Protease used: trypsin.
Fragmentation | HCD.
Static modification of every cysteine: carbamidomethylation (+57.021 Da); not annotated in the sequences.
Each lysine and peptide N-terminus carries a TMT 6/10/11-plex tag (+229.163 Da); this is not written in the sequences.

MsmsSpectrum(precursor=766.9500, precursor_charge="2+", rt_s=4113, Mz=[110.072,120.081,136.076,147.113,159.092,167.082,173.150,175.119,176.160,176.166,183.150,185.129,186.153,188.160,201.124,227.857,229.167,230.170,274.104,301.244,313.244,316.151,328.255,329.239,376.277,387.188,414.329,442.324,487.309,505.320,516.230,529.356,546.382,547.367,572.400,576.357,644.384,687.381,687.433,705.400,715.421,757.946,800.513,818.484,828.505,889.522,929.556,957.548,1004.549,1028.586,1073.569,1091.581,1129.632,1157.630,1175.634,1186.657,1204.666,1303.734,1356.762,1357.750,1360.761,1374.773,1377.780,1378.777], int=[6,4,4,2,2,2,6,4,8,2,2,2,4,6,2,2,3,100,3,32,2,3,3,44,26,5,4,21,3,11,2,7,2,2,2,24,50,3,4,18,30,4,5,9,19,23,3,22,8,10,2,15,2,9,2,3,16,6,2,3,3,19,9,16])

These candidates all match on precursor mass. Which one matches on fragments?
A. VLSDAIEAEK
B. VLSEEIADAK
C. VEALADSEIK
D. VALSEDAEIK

A, that is, VLSDAIEAEK.

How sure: 99%
Ion assignments: int(AI) 185.13 | int(LS) 201.12 | whole tag 230.17 | int(SDA) 274.10 | a_1 301.24 | int(LSD) 316.15 | b_1 329.24 | y_1 376.28 | int(LSDA) 387.19 | a_2 414.33 | b_2 442.32 | y_2-H2O 487.31 | y_2 505.32 | b_3 529.36 | y_3 576.36 | b_4 644.38 | y_4 705.40 | b_5 715.42 | precursor-H2O++ 757.95 | a_6 800.51 | y_5 818.48 | b_6 828.51 | y_6 889.52 | a_7 929.56 | b_7 957.55 | y_7 1004.55 | b_8 1028.59 | y_8-H2O 1073.57 | y_8 1091.58 | a_9 1129.63 | b_9 1157.63 | y_9-H2O 1186.66 | y_9 1204.67